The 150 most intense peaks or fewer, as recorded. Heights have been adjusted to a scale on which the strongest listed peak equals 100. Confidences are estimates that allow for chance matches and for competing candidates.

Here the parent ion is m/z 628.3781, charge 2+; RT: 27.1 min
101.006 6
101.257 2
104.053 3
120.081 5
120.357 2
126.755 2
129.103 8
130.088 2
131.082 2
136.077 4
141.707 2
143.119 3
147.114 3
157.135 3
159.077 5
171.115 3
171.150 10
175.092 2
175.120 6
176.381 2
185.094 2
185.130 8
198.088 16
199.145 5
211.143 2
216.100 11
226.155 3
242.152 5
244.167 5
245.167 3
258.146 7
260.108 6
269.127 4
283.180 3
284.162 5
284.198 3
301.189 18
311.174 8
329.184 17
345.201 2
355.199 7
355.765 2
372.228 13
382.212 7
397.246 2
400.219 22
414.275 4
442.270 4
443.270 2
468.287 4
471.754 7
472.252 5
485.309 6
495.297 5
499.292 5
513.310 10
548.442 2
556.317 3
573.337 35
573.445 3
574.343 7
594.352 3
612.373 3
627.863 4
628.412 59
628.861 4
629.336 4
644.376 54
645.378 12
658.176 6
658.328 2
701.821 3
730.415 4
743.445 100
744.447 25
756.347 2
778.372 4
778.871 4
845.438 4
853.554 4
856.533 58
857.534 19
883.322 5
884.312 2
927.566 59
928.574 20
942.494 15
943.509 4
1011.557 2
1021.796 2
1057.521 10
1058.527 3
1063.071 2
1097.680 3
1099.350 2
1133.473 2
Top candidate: ASGLAIVAPITSR (0.99)
Elemental formula: C55H98N16O17; Theoretical neutral mass: 1254.7296 Da; Bonds covered: 8 of 12; Protein: mRNA-degrading endonuclease (C3Y92_15170, A0A4P6HP27); Position in protein: 40-52; Precursor neutral mass: 1254.742 Da
Explained peaks: 131.082: a2 | 143.119: int(GL-CO) | 157.135: int(LA-CO) | 159.077: b2 | 171.115: int(GL) | 175.120: y1 | 185.130: int(LA) | 198.088: b3-H2O | 211.143: int(PI) | 216.100: b3 | 242.152: int(GLA) | 258.146: int(SGL) | 284.198: int(AIV) | 301.189: a4 | 311.174: b4-H2O | 329.184: b4 | 372.228: y7²⁺ | 382.212: b5-H2O | 400.219: b5 | 485.309: a6 | 495.297: b6-H2O | 513.310: b6 | 556.317: y5-NH3 | 573.337: y5 | 574.343: y5 isotope | 612.373: b7 | 644.376: y6 | 645.378: y6 isotope | 743.445: y7 | 744.447: y7 isotope | 856.533: y8 | 857.534: y8 isotope | 927.566: y9 | 928.574: y9 isotope | 1097.680: y11

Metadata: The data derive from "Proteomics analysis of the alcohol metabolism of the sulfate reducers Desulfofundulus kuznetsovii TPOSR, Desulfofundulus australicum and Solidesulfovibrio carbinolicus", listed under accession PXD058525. Experimental condition: material: cells; genotype: wild type; treatment: electron donor: ethanol; dose: 20 mM; medium: sulfate basal medium with cobalt and vitamin B12; time: mid-exponential phase. The digest was prepared with trypsin. Fragmentation was carried out by HCD, with Orbitrap Exploris 480 as the instrument.